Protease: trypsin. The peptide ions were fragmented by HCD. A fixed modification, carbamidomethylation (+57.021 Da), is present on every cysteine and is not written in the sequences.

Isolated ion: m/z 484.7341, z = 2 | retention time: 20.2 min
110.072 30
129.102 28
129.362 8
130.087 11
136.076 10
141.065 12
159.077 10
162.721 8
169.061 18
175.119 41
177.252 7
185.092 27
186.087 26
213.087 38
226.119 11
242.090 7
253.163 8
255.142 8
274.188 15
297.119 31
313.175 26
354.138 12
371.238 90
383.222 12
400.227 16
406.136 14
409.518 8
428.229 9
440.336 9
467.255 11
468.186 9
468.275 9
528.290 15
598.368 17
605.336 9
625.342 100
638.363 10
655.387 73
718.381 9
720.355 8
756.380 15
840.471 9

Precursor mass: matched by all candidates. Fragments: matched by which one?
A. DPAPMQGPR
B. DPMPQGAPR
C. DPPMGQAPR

Option B: DPMPQGAPR.

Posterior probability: 99%
Identified fragments:
- 625.342: y6
- 175.119: y1
- 213.087: b2
- 185.092: a2
- 313.175: y6++
- 400.227: y4
- 528.290: y5
- 756.380: y7
- 226.119: internal-GAP
- 255.142: y2-NH3